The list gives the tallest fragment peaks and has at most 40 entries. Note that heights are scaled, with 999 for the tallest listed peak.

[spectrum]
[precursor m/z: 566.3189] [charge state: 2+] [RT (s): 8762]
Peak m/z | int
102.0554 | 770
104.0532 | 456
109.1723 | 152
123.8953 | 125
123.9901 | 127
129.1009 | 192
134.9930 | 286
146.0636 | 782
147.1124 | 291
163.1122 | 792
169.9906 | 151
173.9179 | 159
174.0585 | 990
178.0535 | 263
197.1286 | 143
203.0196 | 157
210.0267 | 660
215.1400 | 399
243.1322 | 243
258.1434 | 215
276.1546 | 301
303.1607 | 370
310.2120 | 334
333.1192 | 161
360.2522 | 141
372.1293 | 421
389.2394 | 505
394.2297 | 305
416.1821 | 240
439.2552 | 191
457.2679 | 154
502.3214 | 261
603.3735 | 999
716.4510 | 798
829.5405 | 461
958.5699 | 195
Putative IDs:
1. (ac)-MELITILEK (99%)
PTMs: acetylation on the N-terminus; Molecular formula: C51H90N10O16S; Calculated monoisotopic mass: 1130.6257 Da; Precursor mass error: -2.2 ppm; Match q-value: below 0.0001; Taxon: Homo sapiens; Residues whose order the peaks leave open: none
Ions assigned: 102.0554: imm. E, 104.0532: imm. M, 129.1009: y1-H2O, 146.0636: a1, 147.1124: y1, 174.0585: b1, 197.1286: IT-H2O internal, 215.1400: IT internal, 243.1322: EL internal, 258.1434: y2-H2O, 276.1546: y2, 389.2394: y3, 416.1821: b3, 457.2679: ELIT internal, 502.3214: y4, 603.3735: y5, 716.4510: y6, 829.5405: y7, 958.5699: y8

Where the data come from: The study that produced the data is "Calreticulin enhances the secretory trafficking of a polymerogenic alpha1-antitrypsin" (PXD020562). The sample was sourced from Homo sapiens. Sample conditions: strain: Huh7.5; material: hepatoma cells; treatment: transfected with eYFP-ATZ; extract: GFP-Trap pull-down of eYFP-ATZ. The proteins were cleaved with trypsin. Fragmentation technique: HCD.